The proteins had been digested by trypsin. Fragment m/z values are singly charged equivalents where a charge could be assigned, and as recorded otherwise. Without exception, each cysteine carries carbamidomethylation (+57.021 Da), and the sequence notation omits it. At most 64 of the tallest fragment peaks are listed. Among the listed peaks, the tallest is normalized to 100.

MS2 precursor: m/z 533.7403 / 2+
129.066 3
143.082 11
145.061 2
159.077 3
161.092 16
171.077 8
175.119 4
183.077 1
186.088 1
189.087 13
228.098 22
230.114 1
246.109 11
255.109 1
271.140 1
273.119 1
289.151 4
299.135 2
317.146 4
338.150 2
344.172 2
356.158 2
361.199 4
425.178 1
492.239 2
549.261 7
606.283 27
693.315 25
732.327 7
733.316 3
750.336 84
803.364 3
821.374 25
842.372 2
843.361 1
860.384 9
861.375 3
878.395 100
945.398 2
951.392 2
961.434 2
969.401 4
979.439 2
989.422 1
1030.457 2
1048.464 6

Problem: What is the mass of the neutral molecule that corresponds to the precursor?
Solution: Taking the proton mass 1.00728 off the m/z and then multiplying by 2 gives 1065.466 Da.

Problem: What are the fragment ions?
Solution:
y1 +R	175.119
y2 +W	361.199
y3 +M	492.239
y4 +G	549.261
y5 +G	606.283
y6 +S	693.315
y7 +G	750.336
y8 +A	821.374
y9 +G	878.395
y10 +T	979.439
b2 +ST	189.087
b3 +G	246.109
b4 +A	317.146
y2-NH3	344.172
y7-H2O	732.327
y7-NH3	733.316
y8-H2O	803.364
y9-H2O	860.384
y9-NH3	861.375
y10-H2O	961.434
b2-H2O	171.077
b3-H2O	228.098
b4-H2O	299.135
b5-H2O	356.158
a2	161.092
a4	289.151
int GA	129.066
int GS	145.061
int TG	159.077
int GAG	186.088
int TGA	230.114
int GAGS	273.119

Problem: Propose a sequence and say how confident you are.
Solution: STGAGSGGMWR
Confidence: confident, 99%